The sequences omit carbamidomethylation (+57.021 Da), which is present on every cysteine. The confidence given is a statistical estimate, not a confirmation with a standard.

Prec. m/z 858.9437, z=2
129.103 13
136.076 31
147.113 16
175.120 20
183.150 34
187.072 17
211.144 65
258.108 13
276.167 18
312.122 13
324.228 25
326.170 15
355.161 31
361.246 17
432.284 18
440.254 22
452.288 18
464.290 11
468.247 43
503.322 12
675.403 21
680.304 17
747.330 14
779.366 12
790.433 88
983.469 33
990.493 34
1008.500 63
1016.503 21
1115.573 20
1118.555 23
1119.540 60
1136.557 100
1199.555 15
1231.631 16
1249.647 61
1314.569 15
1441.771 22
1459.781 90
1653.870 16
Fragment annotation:
147.113  y1+
361.246  y3+
432.284  y4+
503.322  y5+
675.403  y7+
790.433  y8+
1008.500  y9+
1136.557  y10+
1249.647  y11+
1459.781  y13+
187.072  b2+
258.108  b3+
355.161  b4+
468.247  b5+
129.103  y1-H2O+
990.493  y9-H2O+
1118.555  y10-H2O+
1119.540  y10-NH3+
1231.631  y11-H2O+
1441.771  y13-H2O+
440.254  a5+
183.150  int(PL-CO)
211.144  int(PL)
324.228  int(PLI)
452.288  int(PLIQ)
Putative peptide: ADAPLIQW(diox)DATAATLK
Confidence in the match: 0.90
Mods: dioxidation on W8 | Error: -0.1 ppm | Share of listed intensity explained: 77% | Cleavages seen: 12 of 15 | Protein match: Cytidine deaminase (cdd, A0AA42QXZ8) | Location: 266-281 | Species: Enterobacter cloacae | Precursor neutral mass: 1715.873 Da

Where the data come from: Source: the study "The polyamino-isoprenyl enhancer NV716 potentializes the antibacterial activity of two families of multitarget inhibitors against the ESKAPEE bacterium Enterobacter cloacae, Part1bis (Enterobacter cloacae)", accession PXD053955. The sample was sourced from Enterobacter cloacae. The study tests whether the membrane-permeabilizing enhancer NV716 lets oxadiazolone (OX) and cyclipostin/cyclophostin (CyC) inhibitors act on Enterobacter cloacae. It identifies their protein targets by click-chemistry activity-based protein profiling. Cultures were treated with alkyne probes iBPyneOX or CyC32yne plus NV716, or DMSO plus NV716 as the control. Biotin-clicked proteins were enriched on streptavidin and compared by label-free quantification. The sample: strain: ATCC 23355; material: cell lysate; extract: streptavidin enrichment of click-labelled proteins. Proteolysis: trypsin. Spectrometer: Q Exactive Plus. Charge deconvolution was applied to those fragments whose charge was readable.